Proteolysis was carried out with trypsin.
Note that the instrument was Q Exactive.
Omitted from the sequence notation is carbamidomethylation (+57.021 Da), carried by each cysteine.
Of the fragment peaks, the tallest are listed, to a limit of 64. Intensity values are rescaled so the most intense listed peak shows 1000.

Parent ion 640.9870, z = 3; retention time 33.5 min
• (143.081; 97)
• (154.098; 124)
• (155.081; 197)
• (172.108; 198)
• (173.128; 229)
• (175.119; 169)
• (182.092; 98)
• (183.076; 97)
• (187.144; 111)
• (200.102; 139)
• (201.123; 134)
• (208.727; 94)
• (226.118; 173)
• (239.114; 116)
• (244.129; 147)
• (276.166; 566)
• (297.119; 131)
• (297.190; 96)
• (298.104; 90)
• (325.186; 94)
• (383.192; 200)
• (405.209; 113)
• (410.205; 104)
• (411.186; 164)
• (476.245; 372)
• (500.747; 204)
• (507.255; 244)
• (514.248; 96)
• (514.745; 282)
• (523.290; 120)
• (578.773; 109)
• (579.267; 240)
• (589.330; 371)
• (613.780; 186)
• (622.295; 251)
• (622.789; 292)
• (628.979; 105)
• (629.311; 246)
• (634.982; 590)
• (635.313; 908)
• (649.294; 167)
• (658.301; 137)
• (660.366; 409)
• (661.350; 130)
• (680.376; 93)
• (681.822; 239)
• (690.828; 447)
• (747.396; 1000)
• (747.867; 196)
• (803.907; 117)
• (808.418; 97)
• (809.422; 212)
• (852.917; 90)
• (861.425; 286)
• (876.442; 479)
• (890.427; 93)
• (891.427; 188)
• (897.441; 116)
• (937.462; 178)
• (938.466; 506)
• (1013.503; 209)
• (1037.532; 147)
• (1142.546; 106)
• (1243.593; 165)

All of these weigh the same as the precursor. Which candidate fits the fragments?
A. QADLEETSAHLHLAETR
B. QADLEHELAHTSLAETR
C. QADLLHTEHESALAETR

Which one? C, QADLLHTEHESALAETR.

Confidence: 0.99
Peak labels:
mz,ion
172.108,a2
175.119,y1
182.092,b2-18
183.076,b2-17
200.102,b2
239.114,internal HT
276.166,y2
297.119,b3-18
298.104,b3-17
405.209,y3
410.205,b4-18
411.186,b4-17
476.245,y4
507.255,y9^2
514.248,b9-18^2
514.745,b9-17^2
523.290,b5-18
578.773,b10-18^2
579.267,b10-17^2
589.330,y5
613.780,y11-17^2
622.295,y11^2
634.982,precursor-18^3
635.313,precursor-17^3
658.301,b12-17^2
660.366,y6
681.822,y12-18^2
690.828,y12^2
747.396,y7
803.907,y14^2
852.917,y15-17^2
861.425,y15^2
876.442,y8
890.427,b8-18
891.427,b8-17
1013.503,y9
1142.546,y10
1243.593,y11